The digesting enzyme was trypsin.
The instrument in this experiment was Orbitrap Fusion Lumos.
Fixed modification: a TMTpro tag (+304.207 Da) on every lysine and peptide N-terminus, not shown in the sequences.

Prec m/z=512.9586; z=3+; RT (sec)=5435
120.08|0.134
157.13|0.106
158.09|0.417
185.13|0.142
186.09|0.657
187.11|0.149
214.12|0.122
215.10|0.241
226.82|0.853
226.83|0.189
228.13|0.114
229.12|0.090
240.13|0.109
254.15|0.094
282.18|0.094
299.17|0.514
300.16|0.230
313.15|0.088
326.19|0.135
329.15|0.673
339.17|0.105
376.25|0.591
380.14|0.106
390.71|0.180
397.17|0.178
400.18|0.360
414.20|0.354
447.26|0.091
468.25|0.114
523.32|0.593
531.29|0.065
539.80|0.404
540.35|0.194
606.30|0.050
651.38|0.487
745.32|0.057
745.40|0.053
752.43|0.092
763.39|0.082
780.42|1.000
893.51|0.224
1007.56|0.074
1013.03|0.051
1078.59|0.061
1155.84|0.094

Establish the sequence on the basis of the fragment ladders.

Precursor at m/z 512.9586 and 3+, hence neutral mass 1535.854 Da.

b series | from N-terminus | start H+ (1.007):
b1 376.25: +375.24 = A with the terminal +304.21
b2 523.32: +147.07 = F
b3 651.38: +128.06 = Q
b4 780.42: +129.04 = E
b5 893.51: +113.09 = L/I
b6 1007.56: +114.05 = N
b7 1078.59: +71.03 = A
(MH+ - H2O) less the final b ion: 440.26 = an unread stretch

Sequence with mass gaps: AFQELNA<gap 440.26>. I and L are not distinguished.

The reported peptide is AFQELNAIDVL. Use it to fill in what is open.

Gap 440.26 -> IDVL (440.263)
Calculated mass 1535.852 Da; observed 1535.854 Da.

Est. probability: 0.99
Assigned peaks: b4+ at 780.42 | b2+ at 523.32 | b1+ at 376.25 | int. LNA at 299.17 | b3+ at 651.38 | int. NAID at 414.20 | int. AID at 300.16 | b5+ at 893.51 | imm(F) at 120.08 | a4+ at 752.43 | b4-NH3+ at 763.39 | b6+ at 1007.56 | b7+ at 1078.59